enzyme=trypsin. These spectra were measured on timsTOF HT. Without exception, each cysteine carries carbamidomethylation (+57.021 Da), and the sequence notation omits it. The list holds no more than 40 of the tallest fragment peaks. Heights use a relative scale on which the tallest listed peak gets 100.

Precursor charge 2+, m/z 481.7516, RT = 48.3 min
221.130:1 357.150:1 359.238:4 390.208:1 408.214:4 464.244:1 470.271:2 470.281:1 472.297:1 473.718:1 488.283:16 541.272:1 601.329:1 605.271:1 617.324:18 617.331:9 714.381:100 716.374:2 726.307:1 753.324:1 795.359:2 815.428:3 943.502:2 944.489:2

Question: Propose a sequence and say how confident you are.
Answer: FTPEEALR
Reliability: firm, 99%
Could also be: none close

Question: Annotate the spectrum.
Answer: {"221.130": "a2", "359.238": "y3", "408.214": "y7 2+", "470.271": "y4-H2O", "488.283": "y4", "617.324": "y5", "714.381": "y6", "815.428": "y7"}

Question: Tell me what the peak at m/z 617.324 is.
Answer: m/z 617.324 corresponds to y5, i.e. the last 5 residues (EEALR), charge 1+.

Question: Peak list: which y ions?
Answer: y3, y4, y5, y6 and y7.

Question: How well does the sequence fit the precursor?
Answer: Since the calculated m/z is 481.7507, the error works out to +1.8 ppm.

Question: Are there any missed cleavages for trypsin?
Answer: Missed cleavages: none.